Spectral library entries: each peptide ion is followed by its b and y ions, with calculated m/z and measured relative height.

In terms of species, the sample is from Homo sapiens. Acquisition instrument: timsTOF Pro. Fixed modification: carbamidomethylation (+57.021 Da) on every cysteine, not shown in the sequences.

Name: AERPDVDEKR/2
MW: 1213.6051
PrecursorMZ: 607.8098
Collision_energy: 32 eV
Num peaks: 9
357.188 70 b3
432.257 28 y3
569.268 76 b5
646.352 73 y5
668.336 58 b6
783.363 61 b7
858.432 31 y7
912.406 38 b8
1040.501 100 b9

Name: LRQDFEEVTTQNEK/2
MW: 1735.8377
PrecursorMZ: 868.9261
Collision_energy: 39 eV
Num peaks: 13
276.155 26 y2
390.198 100 y3
513.278 75 b4
518.257 23 y4
619.305 71 y5
660.346 11 b5
720.352 46 y6
789.389 70 b6
819.421 45 y7
918.432 28 b7
1017.500 68 b8
1077.506 23 y9
1118.548 25 b9

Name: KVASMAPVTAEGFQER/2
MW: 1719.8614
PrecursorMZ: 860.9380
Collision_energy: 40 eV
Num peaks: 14
386.240 100 b4
517.280 33 b5
579.289 64 y4
588.317 92 b6
636.310 67 y5
765.353 14 y6
784.439 62 b8
836.390 38 y7
885.486 53 b9
937.437 47 y8
1133.559 64 y10
1204.596 32 y11
1335.636 57 y12
1592.774 74 y15

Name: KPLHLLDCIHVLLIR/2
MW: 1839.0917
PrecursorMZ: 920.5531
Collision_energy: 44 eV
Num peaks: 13
288.203 49 y2
339.239 100 b3
401.287 74 y3
476.298 50 b4
514.371 13 y4
589.382 58 b5
613.440 51 y5
702.466 71 b6
750.498 49 y6
817.493 60 b7
863.583 31 y7
1023.613 42 y8
1439.819 29 b12

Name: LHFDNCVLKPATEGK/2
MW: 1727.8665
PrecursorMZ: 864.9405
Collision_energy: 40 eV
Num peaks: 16
204.134 76 y2
251.150 50 b2
398.219 100 b3
434.225 15 y4
505.262 37 y5
513.246 12 b4
602.314 88 y6
627.289 70 b5
730.409 76 y7
787.319 12 b6
843.493 25 y8
886.388 12 b7
942.562 12 y9
999.472 59 b8
1127.567 50 b9
1478.731 47 y13

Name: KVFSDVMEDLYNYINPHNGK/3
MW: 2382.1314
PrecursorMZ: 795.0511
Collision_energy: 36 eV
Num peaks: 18
455.236 31 y4
468.728 71 b8 2+
526.242 71 b9 2+
528.765 40 y9 2+
552.289 100 y5
577.298 97 b5
666.332 64 y6
779.416 54 y7
807.407 49 b7
936.450 53 b8
942.479 32 y8
961.441 47 y16 2+
1051.476 29 b9
1056.522 14 y9
1078.491 38 y18 2+
1119.020 31 b19 2+
1164.561 74 b10
1219.585 53 y10

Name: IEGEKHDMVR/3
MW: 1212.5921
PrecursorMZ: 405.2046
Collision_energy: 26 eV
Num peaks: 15
274.187 34 y2
329.160 54 y5 2+
393.208 20 y6 2+
405.193 83 b7 2+
405.228 94 y3
457.729 55 y7 2+
486.240 44 y8 2+
520.247 48 b9 2+
520.255 100 y4
550.761 39 y9 2+
557.293 28 b5
657.314 91 y5
785.409 19 y6
914.451 9 y7
971.473 9 y8